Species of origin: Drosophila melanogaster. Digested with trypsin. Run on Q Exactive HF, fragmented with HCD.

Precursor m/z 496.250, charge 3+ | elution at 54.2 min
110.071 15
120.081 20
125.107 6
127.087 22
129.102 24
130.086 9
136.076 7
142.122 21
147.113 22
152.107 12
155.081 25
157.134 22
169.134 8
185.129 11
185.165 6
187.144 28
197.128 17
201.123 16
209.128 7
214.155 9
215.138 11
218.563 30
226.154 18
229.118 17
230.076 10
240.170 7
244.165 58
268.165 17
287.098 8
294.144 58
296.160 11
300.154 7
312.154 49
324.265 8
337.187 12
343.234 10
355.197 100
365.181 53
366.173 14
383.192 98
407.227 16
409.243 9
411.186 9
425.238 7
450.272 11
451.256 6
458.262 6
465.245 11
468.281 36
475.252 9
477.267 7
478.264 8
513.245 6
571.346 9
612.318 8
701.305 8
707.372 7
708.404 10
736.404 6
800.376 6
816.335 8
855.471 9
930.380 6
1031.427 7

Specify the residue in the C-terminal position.
Lysine (K)

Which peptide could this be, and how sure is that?
LTNDGMFHLDVPK (0.99)

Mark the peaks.
y1 +K (147.113); y2 +P (244.165); y3 +V (343.234); y4 +D (458.262); y5 +L (571.346); y6 +H (708.404); y7 +F (855.471); b2 +LT (215.138); y1-H2O (129.102); y1-NH3 (130.086); y2-H2O (226.154); b2-H2O (197.128); b3-NH3 (312.154); a2 (187.144); internal NDG (287.098); internal LDVP (425.238); internal HLDV (465.245); internal FHLD (513.245); imm(H) (110.071); imm(F) (120.081)